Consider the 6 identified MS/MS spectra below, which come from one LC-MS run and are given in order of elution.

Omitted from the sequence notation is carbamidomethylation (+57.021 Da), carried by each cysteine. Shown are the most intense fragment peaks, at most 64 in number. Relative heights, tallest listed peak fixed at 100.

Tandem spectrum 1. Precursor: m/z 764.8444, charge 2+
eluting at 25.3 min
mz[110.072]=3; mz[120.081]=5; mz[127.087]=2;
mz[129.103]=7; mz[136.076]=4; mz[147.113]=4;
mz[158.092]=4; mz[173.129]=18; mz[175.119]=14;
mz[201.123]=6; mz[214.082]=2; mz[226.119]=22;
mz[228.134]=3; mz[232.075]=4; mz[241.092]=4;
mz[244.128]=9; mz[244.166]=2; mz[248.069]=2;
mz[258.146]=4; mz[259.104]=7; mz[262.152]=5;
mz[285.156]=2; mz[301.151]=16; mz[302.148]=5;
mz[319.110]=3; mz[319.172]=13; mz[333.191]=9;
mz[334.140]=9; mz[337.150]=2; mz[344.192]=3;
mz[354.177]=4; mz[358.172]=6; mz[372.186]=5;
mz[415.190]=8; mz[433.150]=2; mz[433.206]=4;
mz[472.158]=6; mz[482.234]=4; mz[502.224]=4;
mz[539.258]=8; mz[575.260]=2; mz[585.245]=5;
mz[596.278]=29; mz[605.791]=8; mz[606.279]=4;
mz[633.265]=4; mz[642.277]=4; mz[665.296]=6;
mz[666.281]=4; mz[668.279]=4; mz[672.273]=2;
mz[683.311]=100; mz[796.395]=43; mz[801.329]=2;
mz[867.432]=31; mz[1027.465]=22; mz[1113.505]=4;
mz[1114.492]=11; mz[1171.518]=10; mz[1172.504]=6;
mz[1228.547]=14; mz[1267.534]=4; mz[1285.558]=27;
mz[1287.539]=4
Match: (+43.01)-SIGGGSCAISGGYGSR (almost certain, 99%)
Calculated mass: 1527.6736 Da | Precursor mass error: +0.4 ppm
Ion assignments:
  175.119 y1+
  262.152 y2+
  319.172 y3+
  482.234 y4+
  539.258 y5+
  596.278 y6+
  683.311 y7+
  796.395 y8+
  867.432 y9+
  1027.465 y10+
  1114.492 y11+
  1171.518 y12+
  1228.547 y13+
  1285.558 y14+
  244.128 b2+
  301.151 b3+
  358.172 b4+
  415.190 b5+
  502.224 b6+
  1267.534 b14+
  158.092 y1-NH3+
  302.148 y3-NH3+
  665.296 y7-H2O+
  666.281 y7-NH3+
  226.119 b2-H2O+
  173.129 internal IS-CO
  201.123 internal IS
  228.134 internal IGG
  232.075 internal CA
  248.069 internal SC
  258.146 internal ISG
  259.104 internal GGGS
  285.156 internal IGGG
  136.076 imm(Y)

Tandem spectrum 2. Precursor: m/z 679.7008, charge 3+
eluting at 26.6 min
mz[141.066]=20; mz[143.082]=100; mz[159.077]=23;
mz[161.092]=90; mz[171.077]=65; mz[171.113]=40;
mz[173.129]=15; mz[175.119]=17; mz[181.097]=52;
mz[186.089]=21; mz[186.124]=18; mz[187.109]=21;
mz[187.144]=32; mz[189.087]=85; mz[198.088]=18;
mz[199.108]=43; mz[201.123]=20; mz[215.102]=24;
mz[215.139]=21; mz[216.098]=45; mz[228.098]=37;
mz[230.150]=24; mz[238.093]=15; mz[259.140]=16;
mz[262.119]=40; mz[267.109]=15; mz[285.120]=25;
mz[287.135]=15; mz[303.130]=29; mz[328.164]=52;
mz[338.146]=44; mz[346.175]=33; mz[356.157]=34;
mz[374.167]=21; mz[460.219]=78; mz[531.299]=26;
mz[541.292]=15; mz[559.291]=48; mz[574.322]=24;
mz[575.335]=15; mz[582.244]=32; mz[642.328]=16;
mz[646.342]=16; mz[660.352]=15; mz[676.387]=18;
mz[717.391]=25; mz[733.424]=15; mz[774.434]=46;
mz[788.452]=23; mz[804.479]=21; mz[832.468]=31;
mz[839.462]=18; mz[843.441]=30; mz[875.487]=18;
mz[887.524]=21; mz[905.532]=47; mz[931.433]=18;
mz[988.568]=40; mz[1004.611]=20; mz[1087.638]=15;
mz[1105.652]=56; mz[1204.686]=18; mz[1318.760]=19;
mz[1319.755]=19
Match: STGGAPTFNVTVTKTDKTLV (almost certain, 99%)
Calculated mass: 2036.0790 Da | Precursor mass error: +0.8 ppm | Source protein: Profilin-1 (PFN1, P07737) | Protein's organism: Homo sapiens
Ion assignments:
  575.335 y5+
  676.387 y6+
  804.479 y7+
  905.532 y8+
  1004.611 y9+
  1105.652 y10+
  1318.760 y12+
  733.424 y13++
  832.468 y15++
  189.087 b2+
  303.130 b4+
  374.167 b5+
  887.524 y8-H2O+
  1087.638 y10-H2O+
  171.077 b2-H2O+
  228.098 b3-H2O+
  285.120 b4-H2O+
  356.157 b5-H2O+
  161.092 a2+
  346.175 a5+
  186.089 internal GGA
  198.088 internal TGG-H2O
  216.098 internal TGG
  287.135 internal TGGA
  460.219 internal PTFN
  559.291 internal PTFNV
  1319.755 y12+ M+1

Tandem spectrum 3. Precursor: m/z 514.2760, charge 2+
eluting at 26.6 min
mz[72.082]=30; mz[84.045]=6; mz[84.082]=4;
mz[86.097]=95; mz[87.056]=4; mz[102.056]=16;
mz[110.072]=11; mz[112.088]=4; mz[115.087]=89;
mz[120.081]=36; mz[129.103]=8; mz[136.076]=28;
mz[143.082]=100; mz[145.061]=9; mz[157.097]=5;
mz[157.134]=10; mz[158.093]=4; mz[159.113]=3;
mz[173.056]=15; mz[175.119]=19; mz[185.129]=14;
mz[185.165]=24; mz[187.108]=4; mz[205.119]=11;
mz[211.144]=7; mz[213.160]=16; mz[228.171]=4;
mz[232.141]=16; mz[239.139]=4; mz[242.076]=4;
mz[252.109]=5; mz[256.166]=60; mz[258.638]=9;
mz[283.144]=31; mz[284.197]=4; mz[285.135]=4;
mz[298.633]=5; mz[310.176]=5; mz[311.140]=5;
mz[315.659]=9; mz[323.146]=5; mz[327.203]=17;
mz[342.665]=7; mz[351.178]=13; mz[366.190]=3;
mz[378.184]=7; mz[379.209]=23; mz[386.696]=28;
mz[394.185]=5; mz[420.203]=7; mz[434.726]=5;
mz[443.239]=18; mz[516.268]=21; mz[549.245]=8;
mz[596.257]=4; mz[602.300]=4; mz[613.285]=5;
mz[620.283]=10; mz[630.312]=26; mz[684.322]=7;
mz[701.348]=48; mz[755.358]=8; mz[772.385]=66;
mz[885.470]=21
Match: (+43.01)-VLAANHFGR (almost certain, 99%)
Calculated mass: 1026.5359 Da | Precursor mass error: +1.5 ppm | Source protein: NAD(P) transhydrogenase, mitochondrial (NNT, Q13423) | Protein's organism: Homo sapiens
Ion assignments:
  175.119 y1+
  232.141 y2+
  379.209 y3+
  516.268 y4+
  258.638 y4++
  630.312 y5+
  315.659 y5++
  701.348 y6+
  351.178 y6++
  772.385 y7+
  386.696 y7++
  885.470 y8+
  443.239 y8++
  143.082 b1+
  256.166 b2+
  327.203 b3+
  158.093 y1-NH3+
  613.285 y5-NH3+
  684.322 y6-NH3+
  342.665 y6-NH3++
  755.358 y7-NH3+
  378.184 y7-NH3++
  434.726 y8-NH3++
  115.087 a1+
  228.171 a2+
  157.134 internal LA-CO
  185.129 internal LA
  252.109 internal NH
  285.135 internal HF
  323.146 internal ANH
  394.185 internal AANH
  72.082 imm(V)
  86.097 imm(L/I)
  87.056 imm(N)
  110.072 imm(H)
  112.088 imm(R-NH3)
  120.081 imm(F)

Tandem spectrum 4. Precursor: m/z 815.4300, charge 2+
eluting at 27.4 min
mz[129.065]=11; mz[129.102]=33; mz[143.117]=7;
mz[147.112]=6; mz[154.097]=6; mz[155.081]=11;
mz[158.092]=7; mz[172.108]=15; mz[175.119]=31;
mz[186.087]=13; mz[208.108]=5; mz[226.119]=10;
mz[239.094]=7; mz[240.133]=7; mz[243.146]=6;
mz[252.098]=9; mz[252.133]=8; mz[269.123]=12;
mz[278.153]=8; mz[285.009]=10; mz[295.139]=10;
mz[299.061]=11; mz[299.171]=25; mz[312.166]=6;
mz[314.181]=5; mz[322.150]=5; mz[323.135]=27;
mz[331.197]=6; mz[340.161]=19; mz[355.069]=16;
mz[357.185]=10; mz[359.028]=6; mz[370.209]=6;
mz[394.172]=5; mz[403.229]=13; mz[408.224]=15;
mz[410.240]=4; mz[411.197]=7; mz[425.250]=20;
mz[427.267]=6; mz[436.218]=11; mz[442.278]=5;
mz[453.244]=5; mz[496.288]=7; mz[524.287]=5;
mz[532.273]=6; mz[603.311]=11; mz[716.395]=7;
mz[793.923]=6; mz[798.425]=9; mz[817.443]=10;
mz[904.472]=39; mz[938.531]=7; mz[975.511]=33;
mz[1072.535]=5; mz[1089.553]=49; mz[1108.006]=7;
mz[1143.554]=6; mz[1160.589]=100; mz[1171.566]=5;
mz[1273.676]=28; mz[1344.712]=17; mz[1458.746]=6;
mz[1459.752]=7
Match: (+43.01)-KNAIANASTLAEVER (almost certain, 99%)
Calculated mass: 1628.8482 Da | Precursor mass error: -1.7 ppm | Source protein: U2 small nuclear ribonucleoprotein A' (SNRPA1, P09661) | Protein's organism: Homo sapiens
Ion assignments:
  175.119 y1+
  403.229 y3+
  532.273 y4+
  603.311 y5+
  716.395 y6+
  817.443 y7+
  904.472 y8+
  975.511 y9+
  1089.553 y10+
  1160.589 y11+
  1273.676 y12+
  1344.712 y13+
  1458.746 y14+
  172.108 b1+
  357.185 b3+
  158.092 y1-NH3+
  1072.535 y10-NH3+
  1143.554 y11-NH3+
  269.123 b2-NH3+
  340.161 b3-NH3+
  453.244 b4-NH3+
  524.287 b5-NH3+
  186.087 internal NA
  299.171 internal NAI
  370.209 internal NAIA
  1459.752 y14+ M+1

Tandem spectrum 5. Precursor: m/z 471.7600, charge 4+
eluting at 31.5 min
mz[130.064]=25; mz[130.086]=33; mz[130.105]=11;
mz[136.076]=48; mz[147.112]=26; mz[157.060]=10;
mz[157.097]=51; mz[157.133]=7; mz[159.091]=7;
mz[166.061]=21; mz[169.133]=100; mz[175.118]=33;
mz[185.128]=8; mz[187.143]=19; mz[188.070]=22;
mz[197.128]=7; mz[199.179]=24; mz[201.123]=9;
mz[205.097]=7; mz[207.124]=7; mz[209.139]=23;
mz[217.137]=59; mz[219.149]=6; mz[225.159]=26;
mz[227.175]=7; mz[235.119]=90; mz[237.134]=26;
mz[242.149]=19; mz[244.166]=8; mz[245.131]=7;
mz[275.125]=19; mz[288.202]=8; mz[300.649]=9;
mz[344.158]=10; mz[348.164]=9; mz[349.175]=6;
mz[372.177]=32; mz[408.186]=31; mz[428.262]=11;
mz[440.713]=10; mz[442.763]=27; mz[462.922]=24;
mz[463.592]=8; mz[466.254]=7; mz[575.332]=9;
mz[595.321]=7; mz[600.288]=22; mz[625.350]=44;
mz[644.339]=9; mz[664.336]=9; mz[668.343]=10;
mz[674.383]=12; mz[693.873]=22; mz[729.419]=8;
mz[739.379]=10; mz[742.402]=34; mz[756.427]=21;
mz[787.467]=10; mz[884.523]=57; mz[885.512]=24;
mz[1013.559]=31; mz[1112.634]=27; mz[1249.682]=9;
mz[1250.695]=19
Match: (+43.01)-ILMPHHVEPLERLEK (almost certain, 99%)
Calculated mass: 1883.0087 Da | Precursor mass error: +1.1 ppm | Source protein: Serpin H1 (SERPINH1, P50454) | Protein's organism: Homo sapiens
Ion assignments:
  147.112 y1+
  674.383 y5+
  787.467 y6+
  884.523 y7+
  442.763 y7++
  1013.559 y8+
  1112.634 y9+
  1249.682 y10+
  625.350 y10++
  693.873 y11++
  462.922 y11+++
  742.402 y12++
  157.097 b1+
  130.086 y1-NH3+
  739.379 b12-H2O++
  372.177 internal PHH
  600.288 internal PHHVE

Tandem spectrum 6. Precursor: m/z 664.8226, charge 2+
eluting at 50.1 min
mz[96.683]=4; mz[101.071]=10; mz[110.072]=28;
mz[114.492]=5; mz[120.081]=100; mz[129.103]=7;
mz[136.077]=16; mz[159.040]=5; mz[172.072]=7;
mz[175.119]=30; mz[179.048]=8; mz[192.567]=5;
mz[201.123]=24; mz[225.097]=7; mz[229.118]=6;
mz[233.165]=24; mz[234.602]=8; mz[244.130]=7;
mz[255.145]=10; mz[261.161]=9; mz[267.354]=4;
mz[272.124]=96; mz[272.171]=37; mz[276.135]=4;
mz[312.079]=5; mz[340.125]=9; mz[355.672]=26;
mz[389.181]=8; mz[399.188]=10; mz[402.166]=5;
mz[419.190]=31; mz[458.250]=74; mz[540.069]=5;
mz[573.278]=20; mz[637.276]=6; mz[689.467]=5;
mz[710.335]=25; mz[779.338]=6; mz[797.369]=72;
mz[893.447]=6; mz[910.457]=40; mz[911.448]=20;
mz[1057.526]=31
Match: (+43.01)-DIFLSHDWPR (almost certain, 99%)
Calculated mass: 1327.6309 Da | Precursor mass error: -0.2 ppm | Source protein: Lariat debranching enzyme (DBR1, Q9UK59) | Protein's organism: Homo sapiens
Ion assignments:
  175.119 y1+
  272.171 y2+
  458.250 y3+
  573.278 y4+
  710.335 y5+
  355.672 y5++
  797.369 y6+
  399.188 y6++
  910.457 y7+
  1057.526 y8+
  159.040 b1+
  272.124 b2+
  419.190 b3+
  255.145 y2-NH3+
  244.130 a2+
  201.123 internal LS
  225.097 internal SH
  233.165 internal IF-CO
  261.161 internal IF
  340.125 internal SHD
  110.072 imm(H)
  120.081 imm(F)

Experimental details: Source species: Homo sapiens. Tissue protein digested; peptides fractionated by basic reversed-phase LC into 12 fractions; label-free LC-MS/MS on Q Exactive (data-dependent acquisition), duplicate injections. The sample: material: lung tissue; clinical group: lung squamous cell carcinoma tumor; method: label-free LC-MS/MS, Q Exactive, basic reversed-phase fractionation; fraction: bRPLC fraction 09. Dissociation method: HCD.